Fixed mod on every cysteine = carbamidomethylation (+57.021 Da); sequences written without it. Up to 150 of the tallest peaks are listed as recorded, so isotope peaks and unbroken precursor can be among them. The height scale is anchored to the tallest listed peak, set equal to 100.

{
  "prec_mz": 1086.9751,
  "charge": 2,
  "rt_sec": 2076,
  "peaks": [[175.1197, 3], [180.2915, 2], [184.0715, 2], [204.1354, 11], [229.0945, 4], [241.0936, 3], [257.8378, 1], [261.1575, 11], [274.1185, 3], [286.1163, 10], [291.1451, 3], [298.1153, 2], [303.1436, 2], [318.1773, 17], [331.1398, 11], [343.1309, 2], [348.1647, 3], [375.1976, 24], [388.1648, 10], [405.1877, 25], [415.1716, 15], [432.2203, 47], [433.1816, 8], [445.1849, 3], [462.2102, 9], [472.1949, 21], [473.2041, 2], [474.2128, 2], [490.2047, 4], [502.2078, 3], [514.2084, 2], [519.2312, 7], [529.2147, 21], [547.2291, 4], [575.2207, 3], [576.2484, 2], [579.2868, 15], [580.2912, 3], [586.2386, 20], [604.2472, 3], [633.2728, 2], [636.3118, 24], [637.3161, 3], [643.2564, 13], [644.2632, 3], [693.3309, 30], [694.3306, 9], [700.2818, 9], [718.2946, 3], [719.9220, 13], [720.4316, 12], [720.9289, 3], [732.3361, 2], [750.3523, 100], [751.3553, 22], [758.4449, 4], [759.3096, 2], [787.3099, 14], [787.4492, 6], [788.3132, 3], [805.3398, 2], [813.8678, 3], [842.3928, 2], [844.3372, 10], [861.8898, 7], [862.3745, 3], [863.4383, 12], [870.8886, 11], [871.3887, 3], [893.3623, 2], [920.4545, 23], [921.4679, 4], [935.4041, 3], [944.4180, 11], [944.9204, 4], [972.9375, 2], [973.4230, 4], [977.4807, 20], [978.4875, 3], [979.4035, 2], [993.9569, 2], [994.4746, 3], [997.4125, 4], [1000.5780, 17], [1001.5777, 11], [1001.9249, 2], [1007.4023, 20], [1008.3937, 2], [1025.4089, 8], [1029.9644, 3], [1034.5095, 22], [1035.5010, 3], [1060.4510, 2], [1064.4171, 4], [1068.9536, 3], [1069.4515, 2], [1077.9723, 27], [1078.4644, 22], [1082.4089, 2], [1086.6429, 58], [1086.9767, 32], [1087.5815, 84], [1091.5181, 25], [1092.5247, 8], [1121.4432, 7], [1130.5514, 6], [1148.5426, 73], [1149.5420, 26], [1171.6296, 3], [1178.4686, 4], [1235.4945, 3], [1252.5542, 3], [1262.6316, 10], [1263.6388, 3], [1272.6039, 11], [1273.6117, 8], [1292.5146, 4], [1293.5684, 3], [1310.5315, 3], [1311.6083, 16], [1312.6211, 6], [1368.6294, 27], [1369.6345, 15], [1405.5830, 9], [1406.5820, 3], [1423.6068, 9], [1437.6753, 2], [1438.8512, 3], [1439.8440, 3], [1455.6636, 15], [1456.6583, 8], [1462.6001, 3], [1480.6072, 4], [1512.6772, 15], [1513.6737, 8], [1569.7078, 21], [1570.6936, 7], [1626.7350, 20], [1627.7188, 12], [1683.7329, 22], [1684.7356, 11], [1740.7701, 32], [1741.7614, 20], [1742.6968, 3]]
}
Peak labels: 204.1354 y2 +GK, 261.1575 y3 +G, 318.1773 y4 +G, 375.1976 y5 +G, 432.2203 y6 +G, 579.2868 y7 +F, 636.3118 y8 +G, 693.3309 y9 +G, 750.3523 y10 +G, 863.4383 y11 +I, 920.4545 y12 +G, 977.4807 y13 +G, 1034.5095 y14 +G, 1091.5181 y15 +G, 1148.5426 y16 +G, 1311.6083 y17 +Y, 1368.6294 y18 +G, 1455.6636 y19 +S, 1512.6772 y20 +G, 1569.7078 y21 +G, 1626.7350 y22 +G, 813.8678 y22^2+, 1683.7329 y23 +G, 842.3928 y23^2+, 1740.7701 y24 +G, 870.8886 y24^2+, 944.4180 y25^2+ +F, 972.9375 y26^2+ +G, 1029.9644 y28^2+ +GG, 229.0945 b4, 286.1163 b5 +G, 433.1816 b6 +F, 490.2047 b7 +G, 547.2291 b8 +G, 604.2472 b9 +G, 718.2946 b11 +GG, 1025.4089 b14 +SGY, 1082.4089 b15 +G, 1310.5315 b19, 1423.6068 b20 +I, 1480.6072 b21 +G, 1437.6753 y19-18, 805.3398 y22-17^2+, 861.8898 y24-18^2+, 862.3745 y24-17^2+, 935.4041 y25-18^2+, 415.1716 b6-18, 472.1949 b7-18, 529.2147 b8-18, 586.2386 b9-18, 643.2564 b10-18, 700.2818 b11-18, 787.3099 b12-18, 844.3372 b13-18, 1007.4023 b14-18, 1064.4171 b15-18, 1121.4432 b16-18, 1178.4686 b17-18, 1235.4945 b18-18, 1292.5146 b19-18, 1405.5830 b20-18, 1462.6001 b21-18, 405.1877 a6, 462.2102 a7, 519.2312 a8, 997.4125 a14, 1077.9723 precursor-18^2+, 1086.9767 precursor^2+, 580.2912 y7 isotope, 637.3161 y8 isotope, 644.2632 b10-18 isotope, 694.3306 y9 isotope, 751.3553 y10 isotope, 788.3132 b12-18 isotope, 871.3887 y24^2+ isotope, 944.9204 y25^2+ isotope, 978.4875 y13 isotope, 1078.4644 precursor-18^2+ isotope, 1092.5247 y15 isotope, 1149.5420 y16 isotope, 1312.6211 y17 isotope, 1369.6345 y18 isotope, 1406.5820 b20-18 isotope, 1456.6583 y19 isotope, 1513.6737 y20 isotope, 1684.7356 y23 isotope, 1741.7614 y24 isotope
Rank 1: GGGGGFGGGGGSGYGGGGGIGGGFGGGGGK (prob. 99%)
Modified residues: none | Precursor error: -0.6 ppm | Explained intensity: 76% | Backbone bonds with an ion: 26 of 29 | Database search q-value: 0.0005 | Precursor neutral mass: 2171.936 Da

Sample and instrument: The analysed material came from Psylliodes chrysocephalus. Protease used: trypsin. Which instrument and fragmentation? Q Exactive and HCD.